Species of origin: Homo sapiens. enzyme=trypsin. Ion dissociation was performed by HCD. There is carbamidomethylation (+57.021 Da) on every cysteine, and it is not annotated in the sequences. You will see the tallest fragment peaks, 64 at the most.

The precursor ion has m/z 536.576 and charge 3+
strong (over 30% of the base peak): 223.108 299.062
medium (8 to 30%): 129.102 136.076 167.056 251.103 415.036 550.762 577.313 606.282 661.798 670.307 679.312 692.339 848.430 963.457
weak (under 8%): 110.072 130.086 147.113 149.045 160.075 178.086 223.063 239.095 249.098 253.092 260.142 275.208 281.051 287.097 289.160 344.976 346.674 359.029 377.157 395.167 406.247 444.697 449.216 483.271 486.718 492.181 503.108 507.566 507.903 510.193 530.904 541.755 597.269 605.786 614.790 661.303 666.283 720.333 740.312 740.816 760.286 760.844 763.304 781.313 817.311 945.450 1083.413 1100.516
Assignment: SYEQHN[Deamidated]GVDGNMKK
P(correct): 0.99
Runners-up: -
Elemental formula: C66H102N20O25S
Protein match: Metastasis-associated protein MTA1 (MTA1, Q13330)
Organism: Homo sapiens
Observed mass: 1606.706 Da
Residues the ladder does not order: G10-N11
Peak identities: 147.113 y1; 275.208 y2; 406.247 y3; 577.313 y5; 289.160 y5++; 692.339 y6; 346.674 y6++; 848.430 y8; 963.457 y9; 1100.516 y10; 550.762 y10++; 614.790 y11++; 679.312 y12++; 760.844 y13++; 507.566 y13+++; 251.103 b2; 760.286 b6; 817.311 b7; 129.102 y1-H2O; 130.086 y1-NH3; 945.450 y9-H2O; 541.755 y10-H2O++; 605.786 y11-H2O++; 606.282 y11-NH3++; 670.307 y12-H2O++; 223.108 a2; 530.904 parent-NH3+++; 253.092 int(HN[Deamidated]); 260.142 int(MK); 287.097 int(DGN); 377.157 int(EQH-H2O); 395.167 int(EQH); 510.193 int(EQHN[Deamidated]); 110.072 immonium H; 136.076 immonium Y; 507.903 y13+++ isotope